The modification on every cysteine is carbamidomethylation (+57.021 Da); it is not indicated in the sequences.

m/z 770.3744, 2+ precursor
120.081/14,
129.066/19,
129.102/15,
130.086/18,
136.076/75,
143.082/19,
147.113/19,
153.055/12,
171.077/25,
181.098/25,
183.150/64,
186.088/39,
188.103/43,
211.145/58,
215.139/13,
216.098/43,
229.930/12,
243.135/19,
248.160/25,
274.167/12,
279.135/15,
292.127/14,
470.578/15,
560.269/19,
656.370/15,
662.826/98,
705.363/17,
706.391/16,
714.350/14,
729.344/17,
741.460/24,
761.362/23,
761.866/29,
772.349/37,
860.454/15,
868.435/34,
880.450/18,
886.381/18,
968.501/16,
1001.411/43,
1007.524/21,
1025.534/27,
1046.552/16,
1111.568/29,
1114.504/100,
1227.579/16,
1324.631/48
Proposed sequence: NTPILDNPDYYSK
Conf.: 0.99
Alternative assignments: none
PTMs: none
Calculated mass: 1538.7253 Da
Mass error: +5.8 ppm
Share of listed intensity explained: 58%
Bonds covered: 8 of 12
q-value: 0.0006
From protein: Nucleoporin NUP157 (NUP157, P40064)
Protein's organism: Saccharomyces cerevisiae
Residues whose order the peaks leave open: N1-T2, P8-D9, Y10-S12
Peak identities: 147.113 y1 | 560.269 y4 | 772.349 y6 | 886.381 y7 | 1001.411 y8 | 1114.504 y9 | 1227.579 y10 | 1324.631 y11 | 662.826 y11^2 | 216.098 b2 | 129.102 y1-H2O | 130.086 y1-NH3 | 188.103 a2 | 761.362 precursor-H2O^2 | 761.866 precursor-NH3^2 | 183.150 int PI-CO | 211.145 int PI | 136.076 Y immonium

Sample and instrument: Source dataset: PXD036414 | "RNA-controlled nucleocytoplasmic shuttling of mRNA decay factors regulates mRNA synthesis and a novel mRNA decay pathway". Derived from Saccharomyces cerevisiae. Sample conditions: treatment: anti-FLAG pull-down (bait Xrn1-FLAG); extract: SDS-PAGE in-gel tryptic digest. Proteolysis: trypsin. Note that the data were acquired on Q Exactive with HCD fragmentation.